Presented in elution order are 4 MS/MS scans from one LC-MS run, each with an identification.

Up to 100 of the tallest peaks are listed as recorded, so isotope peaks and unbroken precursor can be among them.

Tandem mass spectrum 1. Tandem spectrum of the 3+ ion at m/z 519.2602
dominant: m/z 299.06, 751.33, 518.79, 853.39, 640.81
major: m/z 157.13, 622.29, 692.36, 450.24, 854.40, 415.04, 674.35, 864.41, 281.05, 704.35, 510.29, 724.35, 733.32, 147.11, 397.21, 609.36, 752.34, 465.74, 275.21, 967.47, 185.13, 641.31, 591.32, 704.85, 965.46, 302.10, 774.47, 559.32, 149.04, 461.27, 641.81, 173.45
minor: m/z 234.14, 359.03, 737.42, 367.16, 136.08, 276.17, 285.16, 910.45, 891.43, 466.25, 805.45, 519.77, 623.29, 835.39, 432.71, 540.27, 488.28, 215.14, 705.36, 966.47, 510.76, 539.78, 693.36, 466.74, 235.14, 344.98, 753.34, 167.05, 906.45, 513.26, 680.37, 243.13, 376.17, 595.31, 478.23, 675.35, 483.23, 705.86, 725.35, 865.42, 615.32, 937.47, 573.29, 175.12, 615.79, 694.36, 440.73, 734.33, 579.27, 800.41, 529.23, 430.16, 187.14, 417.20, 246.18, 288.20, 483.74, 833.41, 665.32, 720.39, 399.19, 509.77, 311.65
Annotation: 147.11 -> y1 | 275.21 -> y2 | 461.27 -> y4 | 622.29 -> y5 | 311.65 -> y5 2+ | 751.33 -> y6 | 376.17 -> y6 2+ | 864.41 -> y7 | 432.71 -> y7 2+ | 965.46 -> y8 | 483.23 -> y8 2+ | 539.78 -> y9 2+ | 640.81 -> y11 2+ | 276.17 -> b2 | 478.23 -> b4 | 591.32 -> b5 | 692.36 -> b6 | 805.45 -> b7 | 733.32 -> y6-H2O | 367.16 -> y6-H2O 2+ | 674.35 -> b6-H2O | 513.26 -> p-H2O 3+ | 417.20 -> int(SDIT) | 483.74 -> y8 2+ iso1 | 623.29 -> y5 iso1 | 641.31 -> y11 2+ iso1 | 641.81 -> y11 2+ iso2 | 675.35 -> b6-H2O iso1 | 693.36 -> b6 iso1 | 734.33 -> y6-H2O iso1 | 752.34 -> y6 iso1 | 753.34 -> y6 iso2 | 865.42 -> y7 iso1 | 966.47 -> y8 iso1
Peptide: FKSDITIEC[+58.0055]GEKK
Probability: 0.90
Alternative assignments: -
Precursor neutral mass: 1554.759 Da

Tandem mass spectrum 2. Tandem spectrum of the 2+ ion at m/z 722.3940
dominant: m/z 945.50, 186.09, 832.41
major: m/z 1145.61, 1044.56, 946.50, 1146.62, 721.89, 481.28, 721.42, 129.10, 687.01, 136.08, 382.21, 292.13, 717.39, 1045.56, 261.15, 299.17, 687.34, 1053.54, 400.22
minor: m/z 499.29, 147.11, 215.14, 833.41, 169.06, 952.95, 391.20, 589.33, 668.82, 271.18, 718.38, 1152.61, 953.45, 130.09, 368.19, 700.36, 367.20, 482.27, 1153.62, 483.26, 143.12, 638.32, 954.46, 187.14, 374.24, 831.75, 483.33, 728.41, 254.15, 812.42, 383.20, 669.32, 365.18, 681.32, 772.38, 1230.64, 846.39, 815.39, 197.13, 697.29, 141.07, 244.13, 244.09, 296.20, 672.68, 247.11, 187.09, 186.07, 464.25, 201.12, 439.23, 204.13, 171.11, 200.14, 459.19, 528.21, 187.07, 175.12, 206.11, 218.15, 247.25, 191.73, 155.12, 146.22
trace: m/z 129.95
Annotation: 147.11 -> y1 | 261.15 -> y2 | 374.24 -> y3 | 589.33 -> y5 | 717.39 -> y6 | 832.41 -> y7 | 945.50 -> y8 | 1044.56 -> y9 | 1145.61 -> y10 | 186.09 -> b2 | 299.17 -> b3 | 400.22 -> b4 | 499.29 -> b5 | 129.10 -> y1-H2O | 130.09 -> y1-NH3 | 244.13 -> y2-NH3 | 700.36 -> y6-NH3 | 815.39 -> y7-NH3 | 464.25 -> y8-H2O 2+ | 169.06 -> b2-NH3 | 382.21 -> b4-H2O | 481.28 -> b5-H2O | 271.18 -> a3 | 187.14 -> int(IT-CO) | 197.13 -> int(IT-H2O) | 201.12 -> int(TV) | 215.14 -> int(IT) | 187.09 -> b2 iso1 | 833.41 -> y7 iso1 | 946.50 -> y8 iso1 | 1045.56 -> y9 iso1 | 1146.62 -> y10 iso1
Peptide: ANITVLDQNTINK
Probability: 0.99
Alternative assignments: -
Precursor mass error: +0.4 ppm | Intensity explained: 59% | Precursor neutral mass: 1442.773 Da | Residues whose order the peaks leave open: A1-N2, N9-T10

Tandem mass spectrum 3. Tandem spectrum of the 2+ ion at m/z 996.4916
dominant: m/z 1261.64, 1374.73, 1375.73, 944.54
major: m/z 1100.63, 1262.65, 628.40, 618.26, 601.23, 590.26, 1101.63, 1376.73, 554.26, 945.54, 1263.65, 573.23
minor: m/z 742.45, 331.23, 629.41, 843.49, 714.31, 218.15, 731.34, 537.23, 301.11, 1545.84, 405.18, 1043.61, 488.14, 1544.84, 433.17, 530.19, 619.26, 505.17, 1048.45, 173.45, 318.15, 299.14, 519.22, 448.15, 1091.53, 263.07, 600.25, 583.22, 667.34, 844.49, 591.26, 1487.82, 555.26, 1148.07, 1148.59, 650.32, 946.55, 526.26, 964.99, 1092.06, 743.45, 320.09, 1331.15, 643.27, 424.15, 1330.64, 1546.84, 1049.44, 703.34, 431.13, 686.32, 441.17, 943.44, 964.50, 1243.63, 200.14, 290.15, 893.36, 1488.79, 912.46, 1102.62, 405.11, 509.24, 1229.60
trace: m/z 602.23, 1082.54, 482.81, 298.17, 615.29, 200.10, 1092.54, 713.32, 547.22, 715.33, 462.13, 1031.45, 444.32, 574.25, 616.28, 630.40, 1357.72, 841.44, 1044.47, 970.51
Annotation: 218.15 -> y2 | 331.23 -> y3 | 444.32 -> y4 | 628.40 -> y6 | 742.45 -> y7 | 843.49 -> y8 | 944.54 -> y9 | 1043.61 -> y10 | 1100.63 -> y11 | 1261.64 -> y12 | 1374.73 -> y13 | 1487.82 -> y14 | 1544.84 -> y15 | 301.11 -> b3 | 448.15 -> b4 | 505.17 -> b5 | 618.26 -> b6 | 731.34 -> b7 | 1048.45 -> b10 | 200.14 -> y2-H2O | 1243.63 -> y12-H2O | 431.13 -> b4-NH3 | 441.17 -> b5-CH4SO | 488.14 -> b5-NH3 | 554.26 -> b6-CH4SO | 600.25 -> b6-H2O | 601.23 -> b6-NH3 | 667.34 -> b7-CH4SO | 714.31 -> b7-NH3 | 590.26 -> a6 | 703.34 -> a7 | 964.50 -> p-CH4SO 2+ | 263.07 -> int(DM[+15.9949]) | 298.17 -> int(PSL) | 318.15 -> int(M[+15.9949]GI) | 320.09 -> int(DM[+15.9949]G) | 433.17 -> int(DM[+15.9949]GI) | 555.26 -> b6-CH4SO iso1 | 591.26 -> a6 iso1 | 602.23 -> b6-NH3 iso1 | 619.26 -> b6 iso1 | 629.41 -> y6 iso1 | 743.45 -> y7 iso1 | 844.49 -> y8 iso1 | 945.54 -> y9 iso1 | 946.55 -> y9 iso2 | 964.99 -> p-CH4SO 2+ iso1 | 1101.63 -> y11 iso1 | 1102.62 -> y11 iso2 | 1262.65 -> y12 iso1 | 1263.65 -> y12 iso2 | 1375.73 -> y13 iso1 | 1376.73 -> y13 iso2 | 1545.84 -> y15 iso1 | 1546.84 -> y15 iso2
Peptide: ANDM[+15.9949]GIIC[+58.0055]GVTTNPSLIAK
Probability: 0.90
Alternative assignments: -
Precursor neutral mass: 1990.969 Da

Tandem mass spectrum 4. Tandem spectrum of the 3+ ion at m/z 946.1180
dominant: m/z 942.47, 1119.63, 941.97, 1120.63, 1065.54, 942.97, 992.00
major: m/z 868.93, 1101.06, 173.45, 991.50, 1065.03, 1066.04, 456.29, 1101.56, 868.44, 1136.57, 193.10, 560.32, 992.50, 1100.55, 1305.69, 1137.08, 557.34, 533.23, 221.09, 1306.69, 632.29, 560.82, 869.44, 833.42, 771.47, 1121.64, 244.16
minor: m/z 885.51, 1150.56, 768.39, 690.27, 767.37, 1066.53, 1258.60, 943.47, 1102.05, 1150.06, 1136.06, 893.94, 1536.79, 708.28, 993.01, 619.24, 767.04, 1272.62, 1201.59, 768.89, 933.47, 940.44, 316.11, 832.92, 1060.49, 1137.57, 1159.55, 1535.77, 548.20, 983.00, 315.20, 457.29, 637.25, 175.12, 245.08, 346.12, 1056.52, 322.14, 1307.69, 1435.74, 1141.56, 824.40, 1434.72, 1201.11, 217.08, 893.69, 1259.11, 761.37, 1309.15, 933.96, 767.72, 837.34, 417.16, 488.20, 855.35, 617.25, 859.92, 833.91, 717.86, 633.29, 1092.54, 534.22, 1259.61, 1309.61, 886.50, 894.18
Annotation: 175.12 -> y1 | 456.29 -> y4 | 557.34 -> y5 | 771.47 -> y7 | 885.51 -> y8 | 1119.63 -> y10 | 560.32 -> y10 2+ | 1305.69 -> y12 | 1434.72 -> y13 | 717.86 -> y13 2+ | 1535.77 -> y14 | 768.39 -> y14 2+ | 832.92 -> y15 2+ | 868.44 -> y16 2+ | 941.97 -> y17 2+ | 991.50 -> y18 2+ | 1065.03 -> y19 2+ | 1100.55 -> y20 2+ | 1136.06 -> y21 2+ | 221.09 -> b2 | 322.14 -> b3 | 637.25 -> b6 | 708.28 -> b7 | 855.35 -> b8 | 824.40 -> y15-NH3 2+ | 859.92 -> y16-NH3 2+ | 1056.52 -> y19-NH3 2+ | 548.20 -> b5-H2O | 619.24 -> b6-H2O | 690.27 -> b7-H2O | 837.34 -> b8-H2O | 193.10 -> a2 | 940.44 -> p-NH3 3+ | 217.08 -> int(TD) | 245.08 -> int(DE) | 316.11 -> int(DEA) | 346.12 -> int(TDE) | 417.16 -> int(TDEA) | 457.29 -> y4 iso1 | 560.82 -> y10 2+ iso1 | 768.89 -> y14 2+ iso1 | 833.42 -> y15 2+ iso1 | 833.91 -> y15 2+ iso2 | 868.93 -> y16 2+ iso1 | 869.44 -> y16 2+ iso2 | 942.47 -> y17 2+ iso1 | 942.97 -> y17 2+ iso2 | 943.47 -> y17 2+ iso3 | 992.00 -> y18 2+ iso1 | 992.50 -> y18 2+ iso2 | 993.01 -> y18 2+ iso3 | 1065.54 -> y19 2+ iso1 | 1066.04 -> y19 2+ iso2 | 1066.53 -> y19 2+ iso3 | 1101.06 -> y20 2+ iso1 | 1101.56 -> y20 2+ iso2 | 1102.05 -> y20 2+ iso3 | 1120.63 -> y10 iso1 | 1121.64 -> y10 iso2 | 1306.69 -> y12 iso1 | 1307.69 -> y12 iso2 | 1536.79 -> y14 iso1
Peptide: GYTDEAAFVFAETEGEPHNTITPIAR
Probability: 0.99
Alternative assignments: -
Precursor mass error: -1.1 ppm | Intensity explained: 76% | Precursor neutral mass: 2835.332 Da | Residues whose order the peaks leave open: G1-Y2, D4-E5, G15-E16, P17-H18, T20-I21, P23-A25

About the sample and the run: Protein digestion was performed with trypsin. For these measurements the instrument was Orbitrap Fusion.